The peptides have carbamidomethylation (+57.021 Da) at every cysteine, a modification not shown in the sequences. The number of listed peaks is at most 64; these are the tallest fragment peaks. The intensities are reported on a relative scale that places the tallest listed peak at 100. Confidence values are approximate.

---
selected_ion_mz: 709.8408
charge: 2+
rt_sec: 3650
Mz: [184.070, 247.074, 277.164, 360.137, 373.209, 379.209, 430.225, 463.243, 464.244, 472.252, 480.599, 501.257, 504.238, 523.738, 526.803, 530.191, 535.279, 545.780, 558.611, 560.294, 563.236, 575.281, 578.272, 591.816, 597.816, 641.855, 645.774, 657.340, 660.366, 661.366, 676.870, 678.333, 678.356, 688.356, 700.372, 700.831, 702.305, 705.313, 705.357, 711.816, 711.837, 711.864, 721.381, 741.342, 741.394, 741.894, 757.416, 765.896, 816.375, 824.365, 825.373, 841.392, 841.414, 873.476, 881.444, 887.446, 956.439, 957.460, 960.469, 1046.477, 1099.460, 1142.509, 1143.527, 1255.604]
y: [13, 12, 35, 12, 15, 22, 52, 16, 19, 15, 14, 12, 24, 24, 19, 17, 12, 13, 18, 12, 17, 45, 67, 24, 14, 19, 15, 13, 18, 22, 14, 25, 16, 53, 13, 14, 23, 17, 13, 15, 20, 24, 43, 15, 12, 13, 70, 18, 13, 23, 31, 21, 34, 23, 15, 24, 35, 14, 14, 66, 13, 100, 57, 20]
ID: (+26.02)-HLWDYTFGPEK
Certainty: moderate
Neutral mass: 1417.667 Da
Matched peaks:
mz,ion
277.164,b2
373.209,y3
430.225,y4
463.243,b3
523.738,b8^2
578.272,b4
678.356,y6
700.831,p-18^2
741.342,b5
824.365,b6-18
841.414,y7
956.439,y8
1046.477,b8
1142.509,y9
1143.527,b9
1255.604,y10

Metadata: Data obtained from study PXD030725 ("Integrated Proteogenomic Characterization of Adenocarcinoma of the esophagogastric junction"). Material from Homo sapiens was analysed. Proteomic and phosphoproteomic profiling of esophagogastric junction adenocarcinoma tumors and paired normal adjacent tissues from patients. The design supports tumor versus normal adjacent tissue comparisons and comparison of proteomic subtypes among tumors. Tissue ground under liquid nitrogen, lysed, TCA precipitated, trypsin digested; phosphopeptides enriched by IMAC; nanoElute reversed-phase gradient, timsTOF Pro in PASEF mode. Recorded for this sample: material: esophagogastric junction tissue. The proteins underwent trypsin digestion.